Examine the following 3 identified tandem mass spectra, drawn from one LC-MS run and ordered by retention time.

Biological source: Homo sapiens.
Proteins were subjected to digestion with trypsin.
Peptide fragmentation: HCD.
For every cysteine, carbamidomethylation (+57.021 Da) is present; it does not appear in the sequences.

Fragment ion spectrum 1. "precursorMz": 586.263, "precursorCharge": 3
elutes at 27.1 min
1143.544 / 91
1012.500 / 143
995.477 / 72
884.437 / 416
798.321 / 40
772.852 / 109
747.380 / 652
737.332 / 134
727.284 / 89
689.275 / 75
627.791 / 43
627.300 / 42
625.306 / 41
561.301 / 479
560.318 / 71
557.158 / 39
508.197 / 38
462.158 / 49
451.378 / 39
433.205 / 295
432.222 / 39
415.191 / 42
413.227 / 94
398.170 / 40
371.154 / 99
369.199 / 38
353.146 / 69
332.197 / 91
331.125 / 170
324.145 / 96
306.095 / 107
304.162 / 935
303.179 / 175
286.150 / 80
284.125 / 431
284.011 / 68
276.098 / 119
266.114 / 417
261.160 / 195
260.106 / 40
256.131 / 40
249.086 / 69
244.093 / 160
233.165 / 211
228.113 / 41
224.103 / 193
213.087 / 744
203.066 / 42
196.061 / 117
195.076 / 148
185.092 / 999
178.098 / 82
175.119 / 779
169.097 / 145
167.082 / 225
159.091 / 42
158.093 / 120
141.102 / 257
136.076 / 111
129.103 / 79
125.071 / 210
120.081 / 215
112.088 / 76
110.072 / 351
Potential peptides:
1) DPASDQMQHWKEQ(deam)R, probability 0.99
PTMs: deamidation on Q13
Peak identities:
mz,ion
185.092,a2+
304.162,y2+
175.119,y1+
213.087,b2+
747.380,y5+
561.301,y4+
284.125,b3+
266.114,b3-H2O+
884.437,y6+
110.072,imm. H
433.205,y3+
141.102,internal-PA-CO
331.125,internal-SDQ
244.093,internal-DQ
195.076,b2-H2O+
169.097,internal-PA
1012.500,y7+
737.332,y11++
158.093,y1-NH3+
772.852,y12++
371.154,b4+
324.145,internal-HW
1143.544,y8+
286.150,y2-H2O+
112.088,imm. R-NH3
995.477,y7-NH3+
353.146,b4-H2O+
627.791,y9-NH3++
203.066,internal-SD
627.300,y9-H2O++
415.191,y3-H2O+
159.091,imm. W
260.106,internal-QM
256.131,a3+

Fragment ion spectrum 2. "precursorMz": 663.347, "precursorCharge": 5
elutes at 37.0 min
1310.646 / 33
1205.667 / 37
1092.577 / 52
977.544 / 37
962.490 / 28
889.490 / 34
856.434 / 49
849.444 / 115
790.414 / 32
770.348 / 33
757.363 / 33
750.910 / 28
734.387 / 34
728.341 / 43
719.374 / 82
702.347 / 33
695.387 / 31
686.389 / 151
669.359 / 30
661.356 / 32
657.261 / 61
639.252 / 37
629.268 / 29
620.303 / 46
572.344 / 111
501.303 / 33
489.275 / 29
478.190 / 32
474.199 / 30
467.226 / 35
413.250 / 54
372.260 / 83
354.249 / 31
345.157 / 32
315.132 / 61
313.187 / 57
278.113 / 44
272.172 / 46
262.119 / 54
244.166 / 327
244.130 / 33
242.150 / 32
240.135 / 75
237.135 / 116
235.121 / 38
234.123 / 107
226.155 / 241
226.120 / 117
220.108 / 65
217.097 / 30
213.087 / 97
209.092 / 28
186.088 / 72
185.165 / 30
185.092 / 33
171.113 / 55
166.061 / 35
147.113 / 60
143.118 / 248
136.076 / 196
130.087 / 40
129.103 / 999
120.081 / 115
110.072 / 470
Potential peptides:
1) AVKNFTEVHPDYGSHIQALLDKYNAEKPK, probability 0.99
PTMs: none
Peak identities:
mz,ion
129.103,y1-H2O+
110.072,imm. H
244.166,y2+
143.118,a2+
226.155,y2-H2O+
136.076,imm. Y
686.389,y6+
237.135,internal-VH
849.444,y7+
120.081,imm. F
572.344,y5+
234.123,internal-NF-CO
213.087,internal-PD
372.260,y3+
186.088,internal-NA
315.132,internal-NAE
657.261,internal-PDYGSH
147.113,y1+
313.187,internal-IQA
171.113,b2+
413.250,b4+
262.119,internal-NF
1092.577,y9+
278.113,internal-YN
130.087,y1-NH3+
235.121,internal-HP
977.544,y8+
1205.667,y10+
467.226,internal-TEVH
889.490,b8+
501.303,y4+
185.092,internal-PD-CO
244.130,internal-DK
790.414,b7+
478.190,internal-YNAE
661.356,b6+
242.150,y4-H2O++
354.249,y3-H2O+
695.387,y12++
669.359,y6-NH3+
489.275,y8++
962.490,b17++
750.910,y13-NH3++

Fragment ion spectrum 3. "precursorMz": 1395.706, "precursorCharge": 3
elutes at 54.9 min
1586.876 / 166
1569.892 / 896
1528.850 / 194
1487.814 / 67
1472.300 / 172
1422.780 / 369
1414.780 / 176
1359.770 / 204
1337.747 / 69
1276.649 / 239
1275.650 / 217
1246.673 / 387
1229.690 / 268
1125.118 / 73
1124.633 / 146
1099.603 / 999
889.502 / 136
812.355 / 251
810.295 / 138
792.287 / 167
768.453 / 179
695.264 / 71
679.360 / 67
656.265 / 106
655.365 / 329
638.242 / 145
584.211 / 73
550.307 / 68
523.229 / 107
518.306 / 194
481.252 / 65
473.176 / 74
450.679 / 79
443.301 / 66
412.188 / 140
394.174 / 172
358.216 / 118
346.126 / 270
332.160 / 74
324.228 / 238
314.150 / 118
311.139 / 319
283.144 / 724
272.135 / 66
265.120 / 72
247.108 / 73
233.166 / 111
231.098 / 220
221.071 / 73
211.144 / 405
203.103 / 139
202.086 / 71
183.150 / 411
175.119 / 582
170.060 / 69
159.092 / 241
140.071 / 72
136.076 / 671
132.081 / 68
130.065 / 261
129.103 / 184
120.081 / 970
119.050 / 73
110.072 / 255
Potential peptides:
1) FYTEDGNWDLVGNNTPIFFIRDPILFPSFIHSQKR via the M+1 peak, probability 0.85
PTMs: none
Peak identities:
mz,ion
1099.603,y9+
120.081,imm. F
1569.892,y13+
283.144,a2+
136.076,imm. Y
175.119,y1+
183.150,internal-PI-CO
211.144,internal-PI
1246.673,y10+
1422.780,y24++
655.365,y5+
311.139,b2+
346.126,internal-TED
1229.690,y20++
110.072,imm. H
159.092,imm. W
324.228,internal-PIL
231.098,internal-TE
1359.770,y11+
518.306,y4+
1528.850,y26++
768.453,y6+
394.174,b3-H2O+
1472.300,y25++
1124.633,y18++
638.242,b5-H2O+
412.188,b3+
203.103,internal-TE-CO
810.295,b7-NH3+
314.150,internal-FPS-H2O
358.216,internal-PIF
523.229,b4-H2O+
656.265,b5+
473.176,internal-DGNW
332.160,internal-FPS
247.108,internal-YT-H2O
265.120,internal-YT
695.264,b6-H2O+
550.307,y9++
272.135,internal-RD
481.252,internal-HSQK